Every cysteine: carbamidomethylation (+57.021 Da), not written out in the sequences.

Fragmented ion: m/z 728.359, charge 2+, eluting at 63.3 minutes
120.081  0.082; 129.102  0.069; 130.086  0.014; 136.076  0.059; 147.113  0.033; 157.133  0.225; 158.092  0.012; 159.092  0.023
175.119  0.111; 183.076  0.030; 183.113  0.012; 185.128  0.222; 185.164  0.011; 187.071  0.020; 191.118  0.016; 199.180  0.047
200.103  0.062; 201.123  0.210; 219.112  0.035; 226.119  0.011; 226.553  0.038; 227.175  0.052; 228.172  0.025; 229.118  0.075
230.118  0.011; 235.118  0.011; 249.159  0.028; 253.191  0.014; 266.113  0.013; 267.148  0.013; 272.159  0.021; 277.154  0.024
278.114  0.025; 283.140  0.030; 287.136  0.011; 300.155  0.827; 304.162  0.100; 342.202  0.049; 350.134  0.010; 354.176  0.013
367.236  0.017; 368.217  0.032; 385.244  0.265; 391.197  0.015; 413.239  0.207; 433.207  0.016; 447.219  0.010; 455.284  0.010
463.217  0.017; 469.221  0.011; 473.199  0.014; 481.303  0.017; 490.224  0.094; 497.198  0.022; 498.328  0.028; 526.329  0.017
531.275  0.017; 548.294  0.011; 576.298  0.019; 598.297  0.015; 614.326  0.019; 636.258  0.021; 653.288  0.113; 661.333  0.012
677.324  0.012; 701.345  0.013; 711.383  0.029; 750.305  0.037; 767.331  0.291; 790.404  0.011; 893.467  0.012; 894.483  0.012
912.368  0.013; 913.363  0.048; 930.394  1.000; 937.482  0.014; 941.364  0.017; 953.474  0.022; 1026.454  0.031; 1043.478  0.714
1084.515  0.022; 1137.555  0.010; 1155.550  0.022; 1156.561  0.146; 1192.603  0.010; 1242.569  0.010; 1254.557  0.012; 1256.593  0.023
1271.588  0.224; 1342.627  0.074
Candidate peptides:
1. LADIIYNYGEER (99%)
Mods: none; Monoisotopic mass: 1454.7042 Da; Bonds covered: 11 of 11; Protein: Ribosomal RNA small subunit methyltransferase H (rsmH, H9UF14); Position in protein: 152-163; Taxon: Fervidobacterium pennivorans
Fragment annotation: 175.119 y1, 304.162 y2, 433.207 y3, 490.224 y4, 653.288 y5, 767.331 y6, 930.394 y7, 1043.478 y8, 1156.561 y9, 1271.588 y10, 1342.627 y11, 185.128 b2, 300.155 b3, 413.239 b4, 158.092 y1-NH3, 287.136 y2-NH3, 473.199 y4-NH3, 636.258 y5-NH3, 750.305 y6-NH3, 913.363 y7-NH3, 1026.454 y8-NH3, 1254.557 y10-NH3, 157.133 a2, 272.159 a3, 385.244 a4, 187.071 int. AD, 199.180 int. II-CO, 201.123 int. DI-CO, 227.175 int. II, 229.118 int. DI, 249.159 int. IY-CO, 277.154 int. IY, 278.114 int. YN, 342.202 int. DII, 350.134 int. YGE, 391.197 int. IYN, 136.076 immonium Y

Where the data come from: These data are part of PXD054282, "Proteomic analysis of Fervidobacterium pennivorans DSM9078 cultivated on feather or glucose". The origin of the sample is Fervidobacterium pennivorans DSM 9078. Conditions of this sample: strain: DSM 9078; genome: CP003260. Proteins were cut into peptides with trypsin. Measurements were performed with Orbitrap Exploris 480 as the instrument.